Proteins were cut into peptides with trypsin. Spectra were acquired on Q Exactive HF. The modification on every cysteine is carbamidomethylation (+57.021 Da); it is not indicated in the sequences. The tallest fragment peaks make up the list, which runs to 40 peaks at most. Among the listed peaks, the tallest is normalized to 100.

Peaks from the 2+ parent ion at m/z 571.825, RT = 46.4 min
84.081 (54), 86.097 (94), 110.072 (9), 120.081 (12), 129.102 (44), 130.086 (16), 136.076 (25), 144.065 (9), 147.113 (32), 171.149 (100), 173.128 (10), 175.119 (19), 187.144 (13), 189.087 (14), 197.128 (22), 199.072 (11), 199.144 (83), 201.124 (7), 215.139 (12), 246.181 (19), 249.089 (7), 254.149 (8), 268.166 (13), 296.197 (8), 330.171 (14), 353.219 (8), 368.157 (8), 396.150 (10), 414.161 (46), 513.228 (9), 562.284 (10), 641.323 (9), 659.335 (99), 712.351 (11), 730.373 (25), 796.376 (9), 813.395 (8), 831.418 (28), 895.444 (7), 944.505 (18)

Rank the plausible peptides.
{"VVITAPGGSDVK": 0.99}

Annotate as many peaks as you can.
171.15: a2
659.34: y7
86.10: L/I immonium
199.14: b2
84.08: K-NH3 immonium
414.16: int PGGSD
129.10: y1-H2O
147.11: y1
831.42: y9
730.37: y8
197.13: int IT-H2O
246.18: y2
944.51: y10
130.09: y1-NH3
330.17: y7++
187.14: int IT-CO
215.14: int IT
562.28: y6
641.32: y7-H2O
513.23: int PGGSDV

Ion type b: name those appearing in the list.
b2.

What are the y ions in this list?
y1, y2, y6, y7, y8, y9 and y10.